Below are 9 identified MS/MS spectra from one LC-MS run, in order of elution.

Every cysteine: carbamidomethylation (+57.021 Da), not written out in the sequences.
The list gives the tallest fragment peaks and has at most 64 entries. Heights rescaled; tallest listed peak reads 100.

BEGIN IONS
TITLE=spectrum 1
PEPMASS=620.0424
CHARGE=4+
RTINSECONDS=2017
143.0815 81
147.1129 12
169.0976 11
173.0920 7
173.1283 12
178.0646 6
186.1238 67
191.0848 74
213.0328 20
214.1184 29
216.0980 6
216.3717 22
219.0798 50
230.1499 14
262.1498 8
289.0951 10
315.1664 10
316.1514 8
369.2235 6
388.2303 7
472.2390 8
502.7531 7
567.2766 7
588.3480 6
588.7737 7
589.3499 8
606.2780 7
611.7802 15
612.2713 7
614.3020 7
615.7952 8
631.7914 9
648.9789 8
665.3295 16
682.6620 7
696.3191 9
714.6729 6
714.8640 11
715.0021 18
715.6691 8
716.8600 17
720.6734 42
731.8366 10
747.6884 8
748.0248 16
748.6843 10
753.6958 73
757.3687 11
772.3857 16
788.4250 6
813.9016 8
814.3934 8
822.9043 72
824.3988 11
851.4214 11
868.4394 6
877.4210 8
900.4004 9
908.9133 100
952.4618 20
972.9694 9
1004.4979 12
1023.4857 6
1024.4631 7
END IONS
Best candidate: SMVNTKPEQAEEESEEVREQK [0.99]
Interpreted peaks:
ion	m/z
y1	147.1129
int(VN-CO)	186.1238
a2	191.0848
int(VN)	214.1184
int(NT)	216.0980
b2	219.0798
int(TK)	230.1499
int(VNT)	315.1664
y8++	502.7531
y9++	567.2766
y15+++	606.2780
y10++	631.7914
y16+++	648.9789
y17+++	682.6620
y11++	696.3191
y18+++	720.6734
y12++	731.8366
y19+++	753.6958
y6	788.4250
y15-NH3++	900.4004
y15++	908.9133
y16++	972.9694
y8	1004.4979
y17++	1023.4857

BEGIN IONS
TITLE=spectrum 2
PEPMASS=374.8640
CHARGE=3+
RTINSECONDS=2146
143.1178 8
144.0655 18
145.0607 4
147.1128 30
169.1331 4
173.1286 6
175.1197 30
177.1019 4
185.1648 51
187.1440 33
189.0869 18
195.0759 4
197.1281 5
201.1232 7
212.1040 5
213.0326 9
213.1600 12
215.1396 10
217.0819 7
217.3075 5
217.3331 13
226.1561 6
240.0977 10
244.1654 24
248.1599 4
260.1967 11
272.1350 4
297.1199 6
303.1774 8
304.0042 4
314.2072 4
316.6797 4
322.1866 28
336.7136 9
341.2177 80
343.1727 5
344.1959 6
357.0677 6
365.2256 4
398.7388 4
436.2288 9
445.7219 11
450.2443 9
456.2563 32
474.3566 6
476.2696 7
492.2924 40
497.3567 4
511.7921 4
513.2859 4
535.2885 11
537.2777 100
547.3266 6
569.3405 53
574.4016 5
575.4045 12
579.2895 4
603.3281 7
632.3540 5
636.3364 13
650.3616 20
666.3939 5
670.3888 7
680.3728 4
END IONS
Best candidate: TLEEEFARK [0.90]
Interpreted peaks:
ion	m/z
y1	147.1128
a2	187.1440
b2-H2O	197.1281
b2	215.1396
y5-H2O++	316.6797
y7-H2O++	445.7219
y5-H2O	632.3540
y5	650.3616

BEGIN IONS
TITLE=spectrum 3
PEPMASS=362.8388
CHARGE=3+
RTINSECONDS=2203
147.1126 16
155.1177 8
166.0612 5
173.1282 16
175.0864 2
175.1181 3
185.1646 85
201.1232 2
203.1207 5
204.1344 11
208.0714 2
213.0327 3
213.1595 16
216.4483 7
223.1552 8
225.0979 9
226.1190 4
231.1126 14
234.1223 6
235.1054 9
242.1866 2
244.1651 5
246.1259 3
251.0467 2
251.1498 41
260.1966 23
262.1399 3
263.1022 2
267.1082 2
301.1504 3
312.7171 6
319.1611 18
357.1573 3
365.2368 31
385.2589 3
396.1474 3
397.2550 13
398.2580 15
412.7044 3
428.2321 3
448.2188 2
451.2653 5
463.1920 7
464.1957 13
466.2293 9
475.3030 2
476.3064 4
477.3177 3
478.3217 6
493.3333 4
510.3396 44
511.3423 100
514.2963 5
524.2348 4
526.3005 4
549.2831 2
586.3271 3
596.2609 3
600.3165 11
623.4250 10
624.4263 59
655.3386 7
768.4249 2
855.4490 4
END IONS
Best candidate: DFSHPQMPK [0.90]
Interpreted peaks:
ion	m/z
y1	147.1126
a2	235.1054
y2	244.1651
b2	263.1022
y7++	412.7044
y5	600.3165

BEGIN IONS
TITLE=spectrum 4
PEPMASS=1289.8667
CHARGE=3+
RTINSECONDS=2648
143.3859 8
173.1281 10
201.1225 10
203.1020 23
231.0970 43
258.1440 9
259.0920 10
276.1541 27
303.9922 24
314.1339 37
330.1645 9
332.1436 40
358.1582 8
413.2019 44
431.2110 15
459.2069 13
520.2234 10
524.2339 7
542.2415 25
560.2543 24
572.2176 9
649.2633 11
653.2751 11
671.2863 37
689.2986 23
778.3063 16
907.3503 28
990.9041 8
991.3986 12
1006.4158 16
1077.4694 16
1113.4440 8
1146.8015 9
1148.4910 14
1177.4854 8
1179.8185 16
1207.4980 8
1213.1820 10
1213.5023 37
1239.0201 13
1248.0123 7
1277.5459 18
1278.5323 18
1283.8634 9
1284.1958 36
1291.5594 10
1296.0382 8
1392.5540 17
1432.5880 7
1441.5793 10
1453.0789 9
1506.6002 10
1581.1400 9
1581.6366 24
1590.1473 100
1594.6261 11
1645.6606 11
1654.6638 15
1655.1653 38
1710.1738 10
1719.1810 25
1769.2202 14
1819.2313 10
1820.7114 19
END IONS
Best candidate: TETVEEPAEEEEAAKEDKEESDDEAAVEEEEDEK [0.99]
Interpreted peaks:
ion	m/z
int(TV-CO)	173.1281
int(TV)	201.1225
a2	203.1020
b2	231.0970
y2-H2O	258.1440
int(EE)	259.0920
y2	276.1541
b3-H2O	314.1339
int(ETV)	330.1645
b3	332.1436
int(VEE)	358.1582
b4-H2O	413.2019
b4	431.2110
int(ETVE)	459.2069
y4	520.2234
b5-H2O	542.2415
b5	560.2543
y5	649.2633
b6-H2O	671.2863
b6	689.2986
y6	778.3063
y7	907.3503
y17++	990.9041
y17++ isotope	991.3986
y8	1006.4158
y9	1077.4694
y10	1148.4910
y22-H2O++	1239.0201
y22++	1248.0123
y11	1277.5459
p-H2O+++	1283.8634
p-NH3+++	1284.1958
b23++	1296.0382
y12	1392.5540
y25-H2O++	1432.5880
y25++	1441.5793
y28-H2O++	1581.1400
y28-NH3++	1581.6366
y28++	1590.1473
y14	1594.6261
y29-H2O++	1645.6606
y29++	1654.6638
y29++ isotope	1655.1653
y30-H2O++	1710.1738
y30++	1719.1810
y32++	1819.2313

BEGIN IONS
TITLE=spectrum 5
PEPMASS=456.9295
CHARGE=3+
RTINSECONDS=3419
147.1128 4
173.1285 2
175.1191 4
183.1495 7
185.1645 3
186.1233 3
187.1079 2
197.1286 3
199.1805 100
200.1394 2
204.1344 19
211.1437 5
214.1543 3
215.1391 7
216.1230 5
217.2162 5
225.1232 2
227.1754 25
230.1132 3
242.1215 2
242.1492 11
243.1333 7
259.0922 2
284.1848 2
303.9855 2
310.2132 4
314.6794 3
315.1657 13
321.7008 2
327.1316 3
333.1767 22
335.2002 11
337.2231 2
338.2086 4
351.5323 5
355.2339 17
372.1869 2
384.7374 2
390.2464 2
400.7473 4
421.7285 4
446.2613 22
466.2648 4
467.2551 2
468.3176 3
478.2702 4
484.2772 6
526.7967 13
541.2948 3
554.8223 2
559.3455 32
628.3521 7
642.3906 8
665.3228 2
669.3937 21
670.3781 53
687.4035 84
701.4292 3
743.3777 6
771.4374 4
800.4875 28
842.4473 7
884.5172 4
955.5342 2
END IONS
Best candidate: IEEIIEPLREK [0.90]
Interpreted peaks:
ion	m/z
y1	147.1128
a2	215.1391
b2-H2O	225.1232
b2	243.1333
y5++	321.7008
b4-H2O	467.2551
y9-H2O++	554.8223
y10++	628.3521
y5	642.3906
y6	771.4374
y7	884.5172

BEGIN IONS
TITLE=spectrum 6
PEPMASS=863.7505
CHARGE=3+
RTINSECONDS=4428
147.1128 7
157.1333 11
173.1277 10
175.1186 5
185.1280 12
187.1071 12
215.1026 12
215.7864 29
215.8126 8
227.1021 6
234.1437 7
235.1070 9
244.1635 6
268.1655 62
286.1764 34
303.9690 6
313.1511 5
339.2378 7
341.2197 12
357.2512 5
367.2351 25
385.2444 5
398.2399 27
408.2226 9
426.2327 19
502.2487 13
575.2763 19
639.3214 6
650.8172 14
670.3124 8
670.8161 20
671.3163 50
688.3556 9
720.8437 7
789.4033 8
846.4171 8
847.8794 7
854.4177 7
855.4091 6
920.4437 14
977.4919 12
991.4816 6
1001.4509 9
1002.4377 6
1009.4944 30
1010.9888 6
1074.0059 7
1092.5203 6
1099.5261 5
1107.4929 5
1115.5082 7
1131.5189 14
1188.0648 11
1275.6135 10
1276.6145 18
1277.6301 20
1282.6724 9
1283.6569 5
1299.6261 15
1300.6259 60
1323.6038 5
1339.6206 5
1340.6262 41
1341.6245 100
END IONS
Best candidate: DVIDEPILEEPSRLQESM[Oxidation]ETSR [0.90]
Interpreted peaks:
ion	m/z
y1	175.1186
a2	187.1071
b2	215.1026
y5-CH4SO	575.2763
y11++	670.3124
y14++	847.8794
y17-CH4SO++	977.4919
y17++	1009.4944
y18++	1074.0059
y19-CH4SO++	1099.5261
y19++	1131.5189
y20++	1188.0648
y11-CH4SO	1275.6135
y11	1339.6206

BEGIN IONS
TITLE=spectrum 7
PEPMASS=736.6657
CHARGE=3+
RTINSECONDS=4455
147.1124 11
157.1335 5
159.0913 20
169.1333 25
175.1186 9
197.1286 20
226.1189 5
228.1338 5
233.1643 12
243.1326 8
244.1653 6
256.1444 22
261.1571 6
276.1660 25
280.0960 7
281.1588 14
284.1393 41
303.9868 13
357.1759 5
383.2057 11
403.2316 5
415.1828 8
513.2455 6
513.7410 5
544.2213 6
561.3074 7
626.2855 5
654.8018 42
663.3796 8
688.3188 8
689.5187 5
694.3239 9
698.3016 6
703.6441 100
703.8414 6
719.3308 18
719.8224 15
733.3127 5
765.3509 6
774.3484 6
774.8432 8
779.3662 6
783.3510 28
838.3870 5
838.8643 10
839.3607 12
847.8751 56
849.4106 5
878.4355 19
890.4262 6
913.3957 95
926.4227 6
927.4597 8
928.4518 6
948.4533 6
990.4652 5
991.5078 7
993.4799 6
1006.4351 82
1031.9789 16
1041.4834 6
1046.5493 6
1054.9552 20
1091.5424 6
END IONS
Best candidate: VPWMEQEGPEYWDRETR [0.99]
Interpreted peaks:
ion	m/z
Imm-W	159.0913
a2	169.1333
y1	175.1186
b2	197.1286
int(PW-CO)	256.1444
y2	276.1660
y4++	281.1588
int(PW)	284.1393
b3	383.2057
int(PWM)	415.1828
y7++	513.2455
int(PWME)	544.2213
y4	561.3074
y9++	626.2855
y10++	654.8018
y16+++	703.6441
y11++	719.3308
y12-H2O++	774.3484
y12-NH3++	774.8432
y12++	783.3510
y13-H2O++	838.8643
y13-NH3++	839.3607
y13++	847.8751
y14++	913.3957
y15++	1006.4351
y16++	1054.9552

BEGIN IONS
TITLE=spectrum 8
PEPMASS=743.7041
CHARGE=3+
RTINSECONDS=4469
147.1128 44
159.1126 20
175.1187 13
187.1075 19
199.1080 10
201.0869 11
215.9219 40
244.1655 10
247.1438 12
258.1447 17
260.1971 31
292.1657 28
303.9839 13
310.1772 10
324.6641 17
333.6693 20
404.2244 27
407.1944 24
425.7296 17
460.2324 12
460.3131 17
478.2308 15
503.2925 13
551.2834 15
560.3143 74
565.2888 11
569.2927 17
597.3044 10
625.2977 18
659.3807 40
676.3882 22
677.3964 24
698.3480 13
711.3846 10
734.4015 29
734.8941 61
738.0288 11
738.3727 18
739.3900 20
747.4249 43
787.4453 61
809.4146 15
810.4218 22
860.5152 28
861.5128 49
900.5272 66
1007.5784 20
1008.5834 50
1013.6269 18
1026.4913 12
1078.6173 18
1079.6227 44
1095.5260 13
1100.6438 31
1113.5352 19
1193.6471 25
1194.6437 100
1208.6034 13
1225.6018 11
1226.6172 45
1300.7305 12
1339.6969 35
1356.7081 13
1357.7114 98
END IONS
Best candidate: RVDGHTLASSNTDFAFSLYK [0.90]
Interpreted peaks:
ion	m/z
y1	147.1128
y2	310.1772
b6-H2O++	324.6641
b6++	333.6693
b8++	425.7296
b5	565.2888
p-NH3+++	738.0288
Looks chimeric with: KYDAFLASESLIK/2 at m/z 742.90, with y2 260.1971, b2 292.1657, b3 407.1944, y4 460.3131, b4 478.2308, b5 625.2977, y6 676.3882, y7 747.4249, b7 809.4146, y9 1007.5784, y10 1078.6173, y11 1193.6471, b11 1225.6018, y12 1356.7081

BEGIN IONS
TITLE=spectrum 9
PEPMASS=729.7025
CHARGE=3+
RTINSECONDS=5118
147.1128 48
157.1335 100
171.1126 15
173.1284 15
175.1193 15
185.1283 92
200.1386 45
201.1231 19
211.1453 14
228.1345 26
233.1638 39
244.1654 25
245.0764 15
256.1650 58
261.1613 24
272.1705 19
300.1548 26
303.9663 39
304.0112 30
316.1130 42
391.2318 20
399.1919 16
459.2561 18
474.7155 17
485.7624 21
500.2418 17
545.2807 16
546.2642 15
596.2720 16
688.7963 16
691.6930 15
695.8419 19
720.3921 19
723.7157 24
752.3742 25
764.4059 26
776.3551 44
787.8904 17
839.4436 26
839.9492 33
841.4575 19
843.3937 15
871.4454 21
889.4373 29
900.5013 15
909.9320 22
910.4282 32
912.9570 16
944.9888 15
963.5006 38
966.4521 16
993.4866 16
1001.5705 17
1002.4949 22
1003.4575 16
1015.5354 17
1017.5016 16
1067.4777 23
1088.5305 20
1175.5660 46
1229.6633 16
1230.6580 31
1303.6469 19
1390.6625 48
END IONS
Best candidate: ALALDEAISQSAQITEFHDK [0.99]
Interpreted peaks:
ion	m/z
y1	147.1128
a2	157.1335
int(IS-CO)	173.1284
b2	185.1283
int(IS)	201.1231
int(DE)	245.0764
b3	256.1650
int(ALD)	300.1548
int(DEA)	316.1130
y3	399.1919
y8-H2O++	500.2418
y4	546.2642
y12++	695.8419
y13++	752.3742
y6	776.3551
y14++	787.8904
y15-H2O++	843.3937
y7-H2O	871.4454
y7	889.4373
y16++	909.9320
y16++ isotope	910.4282
b18++	963.5006
y17++	966.4521
y18-NH3++	993.4866
y8	1017.5016
y9	1088.5305
y10	1175.5660
y11	1303.6469
y12	1390.6625

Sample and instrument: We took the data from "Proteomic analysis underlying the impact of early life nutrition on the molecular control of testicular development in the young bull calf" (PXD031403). Organism of origin: Bos taurus. Conditions of this sample: material: testes parenchyma. Proteolytic enzyme: trypsin. The spectra come from Q Exactive, and fragmentation was by HCD.